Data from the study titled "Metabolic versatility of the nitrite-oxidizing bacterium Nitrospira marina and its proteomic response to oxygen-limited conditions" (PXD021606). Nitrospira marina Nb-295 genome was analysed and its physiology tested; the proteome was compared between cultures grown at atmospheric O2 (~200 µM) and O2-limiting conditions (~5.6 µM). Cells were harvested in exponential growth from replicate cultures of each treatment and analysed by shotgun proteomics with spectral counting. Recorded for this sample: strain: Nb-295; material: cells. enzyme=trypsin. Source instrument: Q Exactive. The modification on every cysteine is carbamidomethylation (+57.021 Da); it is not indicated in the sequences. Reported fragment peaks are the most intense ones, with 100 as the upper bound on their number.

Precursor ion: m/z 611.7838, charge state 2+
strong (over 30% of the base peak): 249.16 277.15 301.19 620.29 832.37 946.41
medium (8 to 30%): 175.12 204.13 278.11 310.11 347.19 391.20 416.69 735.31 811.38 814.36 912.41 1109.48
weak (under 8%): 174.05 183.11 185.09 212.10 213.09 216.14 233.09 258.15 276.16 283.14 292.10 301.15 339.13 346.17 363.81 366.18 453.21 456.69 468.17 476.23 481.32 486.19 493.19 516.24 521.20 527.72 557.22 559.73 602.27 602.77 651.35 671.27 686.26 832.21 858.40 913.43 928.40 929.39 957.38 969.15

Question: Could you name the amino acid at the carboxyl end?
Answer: Lysine, i.e. K.

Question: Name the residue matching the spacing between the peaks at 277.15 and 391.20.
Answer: Observed 114.05, residue mass 114.04, matched to asparagine (N).

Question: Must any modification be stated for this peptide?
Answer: Modifications to report: none.

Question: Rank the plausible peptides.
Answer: IYNPDGSEAEK
Match confidence: 99%

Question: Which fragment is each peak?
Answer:
ion	m/z
int(PD-CO)	185.09
int(NP)	212.10
int(PD)	213.09
a(2)	249.16
y(2)-H2O	258.15
y(2)	276.16
b(2)	277.15
int(YN)	278.11
y(3)	347.19
b(3)	391.20
y(8)++	416.69
y(4)	476.23
int(PDGSE)	486.19
int(PDGSEA)	557.22
y(6)	620.29
y(7)	735.31
y(8)-H2O	814.36
y(8)	832.37
y(9)-H2O	928.40
y(9)	946.41
y(10)	1109.48

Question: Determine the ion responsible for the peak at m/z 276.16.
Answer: The signal at m/z 276.16 is annotated y(2): the last 2 residues (EK), charge 1+.

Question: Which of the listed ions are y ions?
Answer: y2, y3, y4, y6, y7, y8, y9 and y10.